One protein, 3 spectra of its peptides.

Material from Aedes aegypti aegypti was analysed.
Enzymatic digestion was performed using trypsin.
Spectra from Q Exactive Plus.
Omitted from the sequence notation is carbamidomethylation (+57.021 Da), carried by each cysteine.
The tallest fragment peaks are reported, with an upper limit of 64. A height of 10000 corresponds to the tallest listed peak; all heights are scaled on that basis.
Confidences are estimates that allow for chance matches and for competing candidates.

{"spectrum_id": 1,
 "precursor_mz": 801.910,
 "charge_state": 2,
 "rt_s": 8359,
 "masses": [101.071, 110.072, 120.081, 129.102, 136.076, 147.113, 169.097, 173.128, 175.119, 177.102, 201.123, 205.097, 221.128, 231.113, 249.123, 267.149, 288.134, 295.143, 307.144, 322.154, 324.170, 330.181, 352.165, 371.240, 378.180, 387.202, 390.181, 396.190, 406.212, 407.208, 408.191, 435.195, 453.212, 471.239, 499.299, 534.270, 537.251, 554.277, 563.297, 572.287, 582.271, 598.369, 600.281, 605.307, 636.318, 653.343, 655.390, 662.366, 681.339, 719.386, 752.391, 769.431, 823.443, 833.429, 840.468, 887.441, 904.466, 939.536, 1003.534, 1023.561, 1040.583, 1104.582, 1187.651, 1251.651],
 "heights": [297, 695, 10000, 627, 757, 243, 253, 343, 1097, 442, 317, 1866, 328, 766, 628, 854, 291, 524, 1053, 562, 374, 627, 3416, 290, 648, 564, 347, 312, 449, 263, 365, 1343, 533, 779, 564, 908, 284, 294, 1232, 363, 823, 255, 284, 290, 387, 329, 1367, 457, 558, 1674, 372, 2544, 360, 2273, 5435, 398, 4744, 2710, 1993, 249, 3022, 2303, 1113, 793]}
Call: FGFFTVANGVQLM[Oxidation]R - 0.99
Matched peaks: 101.07 [imm. Q] | 120.08 [imm. F] | 173.13 [internal TV-28] | 175.12 [y(1)] | 177.10 [a(2)] | 201.12 [internal TV] | 205.10 [b(2)] | 221.13 [internal FT-28] | 231.11 [internal FT-18] | 249.12 [internal FT] | 267.15 [internal FF-28] | 295.14 [internal FF] | 322.15 [y(2)] | 324.17 [a(3)] | 352.17 [b(3)] | 371.24 [y(3)-64] | 378.18 [internal FFT-18] | 396.19 [internal FFT] | 453.21 [internal GFFT] | 499.30 [y(4)-64] | 563.30 [y(4)] | 572.29 [a(5)] | 582.27 [b(5)-18] | 598.37 [y(5)-64] | 600.28 [b(5)] | 655.39 [y(6)-64] | 662.37 [y(5)] | 681.34 [b(6)-18] | 719.39 [y(6)] | 769.43 [y(7)-64] | 833.43 [y(7)] | 840.47 [y(8)-64] | 887.44 [y(8)-17] | 904.47 [y(8)] | 939.54 [y(9)-64] | 1003.53 [y(9)] | 1040.58 [y(10)-64] | 1104.58 [y(10)] | 1187.65 [y(11)-64] | 1251.65 [y(11)]

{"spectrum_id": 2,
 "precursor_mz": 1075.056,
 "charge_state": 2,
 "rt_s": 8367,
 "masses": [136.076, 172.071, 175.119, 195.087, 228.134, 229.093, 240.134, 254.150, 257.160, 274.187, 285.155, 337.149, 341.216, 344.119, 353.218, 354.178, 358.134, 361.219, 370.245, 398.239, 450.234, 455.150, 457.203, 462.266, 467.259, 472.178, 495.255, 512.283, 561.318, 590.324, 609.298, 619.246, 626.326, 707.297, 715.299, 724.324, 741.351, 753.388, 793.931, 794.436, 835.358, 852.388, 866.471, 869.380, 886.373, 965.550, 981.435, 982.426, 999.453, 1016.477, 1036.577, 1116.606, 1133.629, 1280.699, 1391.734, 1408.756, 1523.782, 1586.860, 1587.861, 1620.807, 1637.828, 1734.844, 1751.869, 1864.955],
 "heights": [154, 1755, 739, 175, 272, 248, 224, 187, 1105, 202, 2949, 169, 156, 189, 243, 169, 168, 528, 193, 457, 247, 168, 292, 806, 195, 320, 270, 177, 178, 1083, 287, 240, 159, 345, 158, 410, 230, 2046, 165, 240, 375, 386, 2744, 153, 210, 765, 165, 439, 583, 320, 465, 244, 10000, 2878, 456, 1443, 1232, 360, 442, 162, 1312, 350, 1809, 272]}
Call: GNILNNDQFPAVLYQTSVR - 0.99
Matched peaks: 136.08 [imm. Y] | 172.07 [b(2)] | 175.12 [y(1)] | 228.13 [internal NI] | 229.09 [internal NN] | 257.16 [a(3)] | 274.19 [y(2)] | 285.16 [b(3)] | 341.22 [internal NIL] | 344.12 [internal NND] | 358.13 [internal NDQ] | 361.22 [y(3)] | 370.25 [a(4)] | 398.24 [b(4)] | 457.20 [internal LNND] | 462.27 [y(4)] | 472.18 [internal NNDQ] | 495.26 [b(5)-17] | 512.28 [b(5)] | 590.32 [y(5)] | 609.30 [b(6)-17] | 626.33 [b(6)] | 724.32 [b(7)-17] | 741.35 [b(7)] | 753.39 [y(6)] | 852.39 [b(8)-17] | 866.47 [y(7)] | 999.45 [b(9)-17] | 1016.48 [b(9)] | 1036.58 [y(9)] | 1116.61 [y(10)-17] | 1133.63 [y(10)] | 1280.70 [y(11)] | 1391.73 [y(12)-17] | 1408.76 [y(12)] | 1523.78 [y(13)] | 1620.81 [y(14)-17] | 1637.83 [y(14)] | 1734.84 [y(15)-17] | 1751.87 [y(15)] | 1864.96 [y(16)]

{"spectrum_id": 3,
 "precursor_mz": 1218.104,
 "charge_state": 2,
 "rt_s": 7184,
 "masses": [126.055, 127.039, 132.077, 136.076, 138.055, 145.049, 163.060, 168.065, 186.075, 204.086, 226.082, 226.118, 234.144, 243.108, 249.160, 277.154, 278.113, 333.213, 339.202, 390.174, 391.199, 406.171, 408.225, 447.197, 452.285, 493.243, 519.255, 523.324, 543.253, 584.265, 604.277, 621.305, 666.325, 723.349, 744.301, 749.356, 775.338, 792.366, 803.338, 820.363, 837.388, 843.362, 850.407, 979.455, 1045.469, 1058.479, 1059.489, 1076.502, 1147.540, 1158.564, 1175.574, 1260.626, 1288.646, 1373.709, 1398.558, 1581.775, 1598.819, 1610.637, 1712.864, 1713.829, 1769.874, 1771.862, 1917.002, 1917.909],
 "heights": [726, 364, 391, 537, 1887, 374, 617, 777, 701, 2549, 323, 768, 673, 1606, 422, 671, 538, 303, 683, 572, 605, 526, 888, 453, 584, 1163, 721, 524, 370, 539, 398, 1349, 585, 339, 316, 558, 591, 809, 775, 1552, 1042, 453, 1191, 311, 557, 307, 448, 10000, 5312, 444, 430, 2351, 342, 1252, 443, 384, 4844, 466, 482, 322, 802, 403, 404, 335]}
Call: LYNQFGNPQLLAPETQQCVSK - 0.99
Matched peaks: 136.08 [imm. Y] | 226.12 [internal PQ] | 234.14 [y(2)] | 243.11 [internal NQ] | 249.16 [a(2)] | 277.15 [b(2)] | 278.11 [internal YN] | 333.21 [y(3)] | 339.20 [internal PQL] | 390.17 [internal NQF] | 391.20 [b(3)] | 406.17 [internal YNQ] | 447.20 [internal NQFG] | 452.29 [internal PQLL] | 493.24 [y(4)] | 519.26 [b(4)] | 523.32 [internal PQLLA] | 584.27 [internal PETQQ] | 604.28 [y(5)-17] | 621.31 [y(5)] | 666.33 [b(5)] | 723.35 [b(6)] | 744.30 [internal PETQQC] | 749.36 [y(6)] | 820.36 [b(7)-17] | 837.39 [b(7)] | 850.41 [y(7)] | 979.46 [y(8)] | 1045.47 [b(9)-17] | 1076.50 [y(9)] | 1147.54 [y(10)] | 1158.56 [b(10)-17] | 1175.57 [b(10)] | 1260.63 [y(11)] | 1373.71 [y(12)] | 1598.82 [y(14)] | 1712.86 [y(15)] | 1769.87 [y(16)]

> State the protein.
Uncharacterized protein (110675228, A0A6I8U7W3).

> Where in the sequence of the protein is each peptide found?
GNILNNDQFPAVLYQTSVR (175-193), FGFFTVANGVQLMR (194-207), LYNQFGNPQLLAPETQQCVSK (208-228).

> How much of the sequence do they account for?
19% (54 of 287 residues).